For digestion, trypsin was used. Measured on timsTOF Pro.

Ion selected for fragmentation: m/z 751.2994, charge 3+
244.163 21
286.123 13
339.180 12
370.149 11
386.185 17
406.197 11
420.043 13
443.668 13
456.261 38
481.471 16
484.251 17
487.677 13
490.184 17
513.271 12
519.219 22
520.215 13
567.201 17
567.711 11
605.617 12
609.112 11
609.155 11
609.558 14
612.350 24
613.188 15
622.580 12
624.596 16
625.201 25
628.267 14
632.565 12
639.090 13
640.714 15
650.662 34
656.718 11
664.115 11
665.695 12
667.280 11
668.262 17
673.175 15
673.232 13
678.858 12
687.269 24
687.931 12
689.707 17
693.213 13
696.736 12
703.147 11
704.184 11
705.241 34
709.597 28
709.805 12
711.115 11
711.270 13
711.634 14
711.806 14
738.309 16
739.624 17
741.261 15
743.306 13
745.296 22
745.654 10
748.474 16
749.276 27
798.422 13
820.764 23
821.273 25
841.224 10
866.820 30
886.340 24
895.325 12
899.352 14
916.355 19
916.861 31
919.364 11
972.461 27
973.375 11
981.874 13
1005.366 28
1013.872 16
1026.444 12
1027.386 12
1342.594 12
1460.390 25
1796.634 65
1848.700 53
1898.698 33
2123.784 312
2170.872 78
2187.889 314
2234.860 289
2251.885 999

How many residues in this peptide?
Residue count: 19.

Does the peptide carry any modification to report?
Yes, report carbamidomethylation on C7, oxidation on M10, carbamidomethylation on C11 and carbamidomethylation on C17.

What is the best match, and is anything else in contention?
KPMVGVC[Carbamidomethyl]AEM[Oxidation]C[Carbamidomethyl]SHDDDC[Carbamidomethyl]PK
Probability: 0.99
Not ruled out: none close

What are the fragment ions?
  244.16 y2
  339.18 b3-H2O
  386.19 y3-H2O
  443.67 y7²⁺
  456.26 b4
  519.22 y4
  567.20 y9²⁺
  612.35 b6
  640.71 y10²⁺
  696.74 y11-NH3²⁺
  705.24 y11²⁺
  743.31 b13-H2O²⁺
  745.30 parent-H2O³⁺
  749.28 y6
  820.76 y13²⁺
  821.27 y13²⁺ M+1
  886.34 y7
  916.36 b16-NH3²⁺
  916.86 b16-NH3²⁺ M+1
  972.46 b9
  973.38 y8
  981.87 y17-CH4SO²⁺
  1005.37 y17-NH3²⁺
  1013.87 y17²⁺
  1796.63 y15
  1848.70 b16
  2123.78 y18
  2251.89 parent

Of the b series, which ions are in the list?
b4, b6, b9 and b16.

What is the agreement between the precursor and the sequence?
The theoretical value, m/z 751.3018, yields a relative error of -3.2 ppm.

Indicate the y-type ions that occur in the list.
y2, y4, y6, y7, y8, y9, y10, y11, y13, y15, y17 and y18.

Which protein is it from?
Perlwapin isoform X2 (LOC113077914, A0A6P6NBT0, Carassius auratus), residues 138 to 156.